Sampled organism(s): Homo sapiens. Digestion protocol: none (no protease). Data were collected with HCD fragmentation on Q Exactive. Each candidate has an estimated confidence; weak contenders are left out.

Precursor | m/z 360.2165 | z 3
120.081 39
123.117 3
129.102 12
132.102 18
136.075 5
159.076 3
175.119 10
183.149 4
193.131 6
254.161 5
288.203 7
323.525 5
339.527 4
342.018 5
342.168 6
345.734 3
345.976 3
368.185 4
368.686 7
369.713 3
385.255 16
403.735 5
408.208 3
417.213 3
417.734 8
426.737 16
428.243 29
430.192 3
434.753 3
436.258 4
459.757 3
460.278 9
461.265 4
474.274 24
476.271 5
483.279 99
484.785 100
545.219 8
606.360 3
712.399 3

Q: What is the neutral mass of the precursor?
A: 1077.628 Da, found by subtracting 1.00728 from the m/z and multiplying the difference by 3.

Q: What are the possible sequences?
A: LPRTPRPEL [99%]

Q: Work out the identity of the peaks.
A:
ion	m/z
y1	132.102
b3-H2O^2	175.119
a2	183.149
b2-H2O	193.131
y7^2	434.753
b8^2	474.274
y8^2	483.279
y6	712.399

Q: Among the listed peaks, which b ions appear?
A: b8.

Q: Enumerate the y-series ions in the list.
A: y1, y6, y7 and y8.

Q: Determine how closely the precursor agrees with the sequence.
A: The mass error is -1.7 ppm, as the calculated m/z is 360.2171.

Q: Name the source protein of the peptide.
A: Zinc finger protein 710 (ZNF710, Q8N1W2), residues 174 to 182.